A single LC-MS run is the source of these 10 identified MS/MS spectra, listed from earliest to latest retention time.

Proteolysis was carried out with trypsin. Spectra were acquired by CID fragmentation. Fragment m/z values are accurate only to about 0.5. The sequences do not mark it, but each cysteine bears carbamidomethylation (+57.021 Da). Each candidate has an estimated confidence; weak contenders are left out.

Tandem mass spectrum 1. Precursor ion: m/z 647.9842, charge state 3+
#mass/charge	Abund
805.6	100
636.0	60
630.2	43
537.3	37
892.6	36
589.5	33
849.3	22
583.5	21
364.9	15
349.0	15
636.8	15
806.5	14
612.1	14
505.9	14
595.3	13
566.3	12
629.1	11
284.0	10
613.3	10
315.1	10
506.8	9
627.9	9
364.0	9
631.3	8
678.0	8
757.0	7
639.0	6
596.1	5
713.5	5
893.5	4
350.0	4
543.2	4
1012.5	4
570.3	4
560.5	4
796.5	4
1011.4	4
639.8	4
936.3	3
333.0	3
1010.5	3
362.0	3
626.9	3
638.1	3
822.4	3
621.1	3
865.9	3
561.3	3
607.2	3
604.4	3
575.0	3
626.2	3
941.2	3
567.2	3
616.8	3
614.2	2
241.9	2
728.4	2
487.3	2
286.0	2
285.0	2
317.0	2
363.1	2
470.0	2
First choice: ASSSPSAESKPQSEPVEPK, probability 99%
Peaks accounted for: y9 = 1010.5 | y9(2+) = 505.9 | y12(2+) = 678.0 | y13(2+) = 713.5 | y14(2+) = 757.0 | y15(2+) = 805.6 | y15(3+) = 537.3 | y16(2+) = 849.3 | y17(2+) = 892.6 | y17(3+) = 595.3 | b4 = 333.0 | b4-H2O = 315.1

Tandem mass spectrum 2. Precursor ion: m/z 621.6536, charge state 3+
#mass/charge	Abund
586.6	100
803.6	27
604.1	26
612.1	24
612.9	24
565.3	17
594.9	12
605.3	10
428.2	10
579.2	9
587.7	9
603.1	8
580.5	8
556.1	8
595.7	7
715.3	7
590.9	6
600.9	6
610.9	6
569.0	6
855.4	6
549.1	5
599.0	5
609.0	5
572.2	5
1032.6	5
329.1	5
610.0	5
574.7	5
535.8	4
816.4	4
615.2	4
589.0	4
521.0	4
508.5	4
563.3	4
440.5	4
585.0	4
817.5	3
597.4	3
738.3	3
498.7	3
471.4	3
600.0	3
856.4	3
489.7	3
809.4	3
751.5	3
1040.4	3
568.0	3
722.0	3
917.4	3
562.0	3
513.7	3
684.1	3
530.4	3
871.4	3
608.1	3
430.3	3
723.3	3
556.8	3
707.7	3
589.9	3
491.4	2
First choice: (ac)-SQPAAAAVAAQPQGQAAAGR, probability 90%
Peaks accounted for: y9 = 855.4 | y18(2+) = 803.6 | b8 = 738.3 | b9 = 809.4 | y5-NH3 or y9(2+) = 428.2 | y9 M+1 = 856.4

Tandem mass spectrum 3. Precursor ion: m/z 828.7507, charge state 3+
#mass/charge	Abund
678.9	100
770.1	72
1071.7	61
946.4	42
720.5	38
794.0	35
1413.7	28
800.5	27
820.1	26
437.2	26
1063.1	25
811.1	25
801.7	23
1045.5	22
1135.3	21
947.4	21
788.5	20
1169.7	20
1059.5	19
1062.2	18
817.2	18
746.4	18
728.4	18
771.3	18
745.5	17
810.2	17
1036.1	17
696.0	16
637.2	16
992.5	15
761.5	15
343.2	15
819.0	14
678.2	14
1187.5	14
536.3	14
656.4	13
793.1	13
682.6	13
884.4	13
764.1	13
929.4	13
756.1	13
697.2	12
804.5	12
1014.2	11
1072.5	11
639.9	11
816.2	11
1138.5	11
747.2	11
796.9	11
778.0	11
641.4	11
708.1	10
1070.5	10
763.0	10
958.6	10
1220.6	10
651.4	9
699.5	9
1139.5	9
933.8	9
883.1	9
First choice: SQFILNHTELQQVNDSESAPVK, probability 99%
Peaks accounted for: y3 = 343.2 | y9 = 946.4 | y10 = 1045.5 | y12(2+) = 651.4 | y13(2+) = 708.1 | y20(2+) = 1135.3 | b9 = 1070.5 | b11(2+) = 656.4 | b12(2+) = 720.5 | b13(2+) = 770.1 | b15(2+) = 884.4 | b17(2+) = 992.5 | b18(2+) = 1036.1 | b19(2+) = 1071.7 | b21(2+) = 1169.7 | y9-NH3 = 929.4 | y21-H2O(3+) = 794.0 | y9 M+1 = 947.4

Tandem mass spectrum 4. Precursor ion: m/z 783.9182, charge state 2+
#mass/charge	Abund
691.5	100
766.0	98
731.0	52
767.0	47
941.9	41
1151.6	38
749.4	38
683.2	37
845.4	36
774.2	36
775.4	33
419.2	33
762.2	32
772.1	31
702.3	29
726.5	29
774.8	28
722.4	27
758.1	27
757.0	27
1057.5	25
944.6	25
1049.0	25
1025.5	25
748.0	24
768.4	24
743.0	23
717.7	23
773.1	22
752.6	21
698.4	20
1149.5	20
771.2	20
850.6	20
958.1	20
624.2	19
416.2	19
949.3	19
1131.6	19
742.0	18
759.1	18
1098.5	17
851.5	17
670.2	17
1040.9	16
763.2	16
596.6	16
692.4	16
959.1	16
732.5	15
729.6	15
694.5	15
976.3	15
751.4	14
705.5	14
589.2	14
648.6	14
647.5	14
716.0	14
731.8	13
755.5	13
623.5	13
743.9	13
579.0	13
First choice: ANPNILVGAMVAGPDK, probability 90%
Peaks accounted for: y4 = 416.2 | y9 = 845.4 | y10 = 944.6 | y11 = 1057.5 | y14(2+) = 691.5 | b6 = 623.5 | b7 = 722.4 | b9 = 850.6 | b12 = 1151.6 | b7-NH3 = 705.5 | a7 = 694.5 | prec-H2O(2+) = 774.8

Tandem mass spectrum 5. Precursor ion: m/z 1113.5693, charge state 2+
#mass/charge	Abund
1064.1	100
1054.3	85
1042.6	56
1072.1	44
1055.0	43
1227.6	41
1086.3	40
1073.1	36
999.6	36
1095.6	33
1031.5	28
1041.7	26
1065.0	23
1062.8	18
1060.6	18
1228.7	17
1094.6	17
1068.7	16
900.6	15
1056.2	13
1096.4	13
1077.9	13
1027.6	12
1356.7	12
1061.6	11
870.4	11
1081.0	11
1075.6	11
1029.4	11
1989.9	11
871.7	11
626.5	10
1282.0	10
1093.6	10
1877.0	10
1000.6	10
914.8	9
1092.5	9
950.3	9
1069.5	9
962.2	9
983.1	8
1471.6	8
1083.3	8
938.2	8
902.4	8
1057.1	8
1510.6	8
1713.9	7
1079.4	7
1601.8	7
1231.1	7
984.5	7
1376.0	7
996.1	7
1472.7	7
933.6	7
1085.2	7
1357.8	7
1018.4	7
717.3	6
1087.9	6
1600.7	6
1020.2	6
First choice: HVIYIEDEPVEADTLNQLK, probability 90%
Peaks accounted for: y8 = 902.4 | y9 = 1031.5 | y11 = 1227.6 | y12 = 1356.7 | y13 = 1471.6 | y14 = 1600.7 | y15 = 1713.9 | y16 = 1877.0 | y17 = 1989.9 | b5 = 626.5 | b7 = 870.4 | b8 = 999.6 | b13 = 1510.6 | b8 M+1 = 1000.6 | y11 M+1 = 1228.7 | y12 M+1 = 1357.8 | y13 M+1 = 1472.7 | y14 M+1 = 1601.8

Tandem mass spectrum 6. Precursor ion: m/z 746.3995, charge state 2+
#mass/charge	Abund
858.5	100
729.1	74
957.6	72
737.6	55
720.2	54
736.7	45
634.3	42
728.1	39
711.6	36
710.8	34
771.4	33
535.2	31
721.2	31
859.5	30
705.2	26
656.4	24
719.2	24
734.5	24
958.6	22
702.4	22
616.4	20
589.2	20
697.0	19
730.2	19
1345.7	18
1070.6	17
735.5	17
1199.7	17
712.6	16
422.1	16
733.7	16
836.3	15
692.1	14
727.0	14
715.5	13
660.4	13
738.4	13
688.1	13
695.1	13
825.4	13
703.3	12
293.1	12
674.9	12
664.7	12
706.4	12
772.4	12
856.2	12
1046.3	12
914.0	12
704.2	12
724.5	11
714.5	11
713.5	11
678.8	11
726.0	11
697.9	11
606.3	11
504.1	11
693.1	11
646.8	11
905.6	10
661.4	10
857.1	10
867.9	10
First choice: YEEIVSDPLTVVK, probability 99%
Peaks accounted for: y6 = 656.4 | y7 = 771.4 | y8 = 858.5 | y9 = 957.6 | y10 = 1070.6 | y11 = 1199.7 | b2 = 293.1 | b3 = 422.1 | b4 = 535.2 | b5 = 634.3 | b7 = 836.3 | b12 = 1345.7 | a5 = 606.3 | prec-H2O(2+) = 737.6 | y7 M+1 = 772.4 | y8 M+1 = 859.5 | y9 M+1 = 958.6

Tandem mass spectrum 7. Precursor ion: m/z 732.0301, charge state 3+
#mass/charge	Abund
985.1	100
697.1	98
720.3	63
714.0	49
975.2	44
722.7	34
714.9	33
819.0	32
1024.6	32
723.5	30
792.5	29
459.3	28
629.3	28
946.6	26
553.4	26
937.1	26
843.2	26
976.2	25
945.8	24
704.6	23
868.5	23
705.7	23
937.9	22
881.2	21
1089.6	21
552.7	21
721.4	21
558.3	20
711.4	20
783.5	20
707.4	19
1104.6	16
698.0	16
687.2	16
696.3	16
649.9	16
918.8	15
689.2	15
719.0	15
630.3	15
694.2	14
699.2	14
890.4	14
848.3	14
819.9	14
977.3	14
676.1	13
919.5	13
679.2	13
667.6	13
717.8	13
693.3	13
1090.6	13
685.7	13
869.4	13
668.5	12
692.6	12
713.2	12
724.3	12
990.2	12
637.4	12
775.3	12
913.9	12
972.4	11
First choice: SSEPVELTEAETEYAVNVVK, probability 90%
Peaks accounted for: y4 = 459.3 | y5 = 558.3 | y7 = 792.5 | b9 = 972.4 | b12(2+) = 637.4 | b15(2+) = 819.0 | b16(2+) = 868.5 | b18(2+) = 975.2 | b19(2+) = 1024.6 | y6 or b6 = 629.3 | y14(2+) or b14(2+) = 783.5

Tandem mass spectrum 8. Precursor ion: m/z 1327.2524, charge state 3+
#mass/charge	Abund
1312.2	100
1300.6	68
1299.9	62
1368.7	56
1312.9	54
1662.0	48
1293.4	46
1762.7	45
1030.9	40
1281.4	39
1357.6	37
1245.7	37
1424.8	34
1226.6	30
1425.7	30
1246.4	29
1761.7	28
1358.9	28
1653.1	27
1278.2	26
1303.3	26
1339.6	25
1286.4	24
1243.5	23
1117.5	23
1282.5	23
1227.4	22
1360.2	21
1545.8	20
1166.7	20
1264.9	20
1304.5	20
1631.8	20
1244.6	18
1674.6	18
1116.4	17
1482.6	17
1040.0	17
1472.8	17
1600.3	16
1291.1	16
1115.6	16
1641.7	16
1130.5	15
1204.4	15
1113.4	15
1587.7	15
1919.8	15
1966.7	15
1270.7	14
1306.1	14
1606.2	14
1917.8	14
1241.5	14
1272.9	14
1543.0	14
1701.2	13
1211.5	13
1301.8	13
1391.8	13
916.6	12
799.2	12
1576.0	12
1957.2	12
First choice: TGSLVSLSEQELIDCDTADNEGCQGGLMDNAFEYIK, probability 90%
Peaks accounted for: y9 = 1130.5 | y10 = 1243.5 | y11 = 1300.6 | y16(2+) = 916.6 | y18(2+) = 1030.9 | y20(2+) = 1117.5 | y24(2+) = 1368.7 | y25(2+) = 1424.8 | y29(2+) = 1662.0 | y31(2+) = 1761.7 | b14 = 1472.8 | b18 = 1919.8 | b31(2+) = 1641.7 | y9-NH3 or b11-H2O = 1113.4 | b12-H2O or y10-NH3 = 1226.6 | y23(2+) or b24(2+) = 1312.2 | y12-H2O or b13-H2O = 1339.6 | y12 or b13 = 1357.6 | y11 M+1 = 1301.8

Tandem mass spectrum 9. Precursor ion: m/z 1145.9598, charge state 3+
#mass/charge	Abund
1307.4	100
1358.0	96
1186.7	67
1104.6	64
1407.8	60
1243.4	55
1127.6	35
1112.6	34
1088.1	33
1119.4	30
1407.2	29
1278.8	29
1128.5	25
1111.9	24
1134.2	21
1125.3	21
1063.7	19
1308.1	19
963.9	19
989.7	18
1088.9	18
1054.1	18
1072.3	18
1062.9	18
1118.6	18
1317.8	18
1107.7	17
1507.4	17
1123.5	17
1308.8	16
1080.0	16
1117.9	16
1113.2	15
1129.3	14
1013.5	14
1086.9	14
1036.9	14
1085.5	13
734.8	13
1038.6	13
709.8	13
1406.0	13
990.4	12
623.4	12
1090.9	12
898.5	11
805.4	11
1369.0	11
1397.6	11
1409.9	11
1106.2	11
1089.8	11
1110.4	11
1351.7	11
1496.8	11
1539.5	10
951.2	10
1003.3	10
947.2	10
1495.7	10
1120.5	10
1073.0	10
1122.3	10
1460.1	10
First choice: FFQSLVTGAIPVVVGAPNIQEFSPGEGAILHIK, probability 90%
Peaks accounted for: y13 = 1397.6 | y19(2+) = 989.7 | y23(2+) = 1186.7 | y24(2+) = 1243.4 | y26(2+) = 1307.4 | y27(2+) = 1358.0 | y30(2+) = 1507.4 | y11-NH3 = 1104.6 | b7-H2O = 805.4 | b19-H2O(2+) = 947.2 | y5 or b5 = 623.4 | y25(2+) or b25(2+) = 1278.8 | y28(2+) or b28(2+) = 1407.2

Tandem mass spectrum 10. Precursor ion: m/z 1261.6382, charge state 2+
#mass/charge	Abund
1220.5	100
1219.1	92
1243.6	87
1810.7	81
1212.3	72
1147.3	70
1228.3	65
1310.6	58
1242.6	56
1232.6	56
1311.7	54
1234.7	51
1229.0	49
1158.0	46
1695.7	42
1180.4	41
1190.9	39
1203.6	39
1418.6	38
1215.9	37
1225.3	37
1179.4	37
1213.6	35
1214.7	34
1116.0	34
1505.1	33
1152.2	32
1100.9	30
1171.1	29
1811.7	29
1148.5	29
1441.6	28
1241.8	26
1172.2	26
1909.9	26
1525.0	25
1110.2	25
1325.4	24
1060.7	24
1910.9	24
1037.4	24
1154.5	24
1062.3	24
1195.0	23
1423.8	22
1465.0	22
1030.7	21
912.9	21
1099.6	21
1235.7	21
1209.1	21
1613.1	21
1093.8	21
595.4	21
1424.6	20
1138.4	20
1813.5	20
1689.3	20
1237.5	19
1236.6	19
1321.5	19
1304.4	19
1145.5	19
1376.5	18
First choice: EGVITIVDGNTLYNELEVVEGMK, probability 90%
Peaks accounted for: y10 = 1147.3 | y11 = 1310.6 | y12 = 1423.8 | y15 = 1695.7 | y16 = 1810.7 | y17 = 1909.9 | y19(2+) = 1062.3 | b11 = 1099.6 | b12 = 1212.3 | b6-H2O = 595.4 | y10 M+1 = 1148.5 | y11 M+1 = 1311.7 | y12 M+1 = 1424.6 | y16 M+1 = 1811.7 | y17 M+1 = 1910.9